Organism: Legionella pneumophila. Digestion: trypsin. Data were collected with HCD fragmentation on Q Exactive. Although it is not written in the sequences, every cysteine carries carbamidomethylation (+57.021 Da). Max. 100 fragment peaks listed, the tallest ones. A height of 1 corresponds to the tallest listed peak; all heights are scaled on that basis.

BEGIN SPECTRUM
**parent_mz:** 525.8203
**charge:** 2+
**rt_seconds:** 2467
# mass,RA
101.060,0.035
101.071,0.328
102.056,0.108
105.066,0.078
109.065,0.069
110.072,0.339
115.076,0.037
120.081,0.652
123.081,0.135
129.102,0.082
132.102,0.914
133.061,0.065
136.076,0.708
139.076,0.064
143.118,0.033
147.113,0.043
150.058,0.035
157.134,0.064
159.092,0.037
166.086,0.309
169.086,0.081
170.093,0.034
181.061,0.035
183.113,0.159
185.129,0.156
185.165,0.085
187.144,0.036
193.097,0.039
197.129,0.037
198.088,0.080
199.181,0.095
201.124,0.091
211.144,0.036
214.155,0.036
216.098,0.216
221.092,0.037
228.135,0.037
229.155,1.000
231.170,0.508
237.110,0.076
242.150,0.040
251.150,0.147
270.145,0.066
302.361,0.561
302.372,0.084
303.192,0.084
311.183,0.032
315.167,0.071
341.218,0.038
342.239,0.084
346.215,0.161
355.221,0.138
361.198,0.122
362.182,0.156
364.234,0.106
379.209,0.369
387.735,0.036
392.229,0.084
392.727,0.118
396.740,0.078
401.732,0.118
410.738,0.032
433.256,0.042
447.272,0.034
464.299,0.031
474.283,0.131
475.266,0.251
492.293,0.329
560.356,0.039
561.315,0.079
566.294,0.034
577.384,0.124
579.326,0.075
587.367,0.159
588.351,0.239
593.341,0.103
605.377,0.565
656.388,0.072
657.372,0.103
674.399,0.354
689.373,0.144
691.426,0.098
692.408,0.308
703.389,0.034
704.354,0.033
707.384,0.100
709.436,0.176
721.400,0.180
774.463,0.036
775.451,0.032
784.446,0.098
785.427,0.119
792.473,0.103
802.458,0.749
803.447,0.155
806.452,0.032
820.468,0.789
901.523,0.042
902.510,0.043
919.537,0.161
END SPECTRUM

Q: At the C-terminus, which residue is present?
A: L/I = leucine or isoleucine.

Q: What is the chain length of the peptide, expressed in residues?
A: It contains 9 residues.

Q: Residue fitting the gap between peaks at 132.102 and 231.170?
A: Gap 99.068: valine (V), residue mass 99.068.

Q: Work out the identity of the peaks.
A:
101.071: a1
110.072: Imm-H
132.102: y1
183.113: internal-LS-H2O
198.088: internal-SQ-H2O
201.124: internal-LS
214.155: a2
216.098: internal-SQ
228.135: internal-QV
231.170: y2
242.150: b2
251.150: internal-LH
303.192: b5 2+
315.167: internal-SQV
341.218: y3-H2O
361.198: b3-H2O
362.182: b3-NH3
364.234: internal-LHL
379.209: b3
401.732: b7-H2O 2+
410.738: b7 2+
464.299: a4
474.283: b4-H2O
475.266: b4-NH3
492.293: b4
577.384: a5
587.367: b5-H2O
588.351: b5-NH3
605.377: b5
674.399: b6-H2O
692.408: b6
792.473: a7
802.458: b7-H2O
803.447: b7-NH3
820.468: b7
901.523: b8-H2O
902.510: b8-NH3
919.537: b8

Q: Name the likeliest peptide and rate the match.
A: {"QLHLLSQVL": "very strong, 99%"}

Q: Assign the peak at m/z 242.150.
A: The peak at m/z 242.150 is assigned to b2, which represents the first 2 residues (QL), charge 1+.

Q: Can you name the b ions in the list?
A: b2, b3, b4, b5, b6, b7 and b8.

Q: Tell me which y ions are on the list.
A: y1 and y2.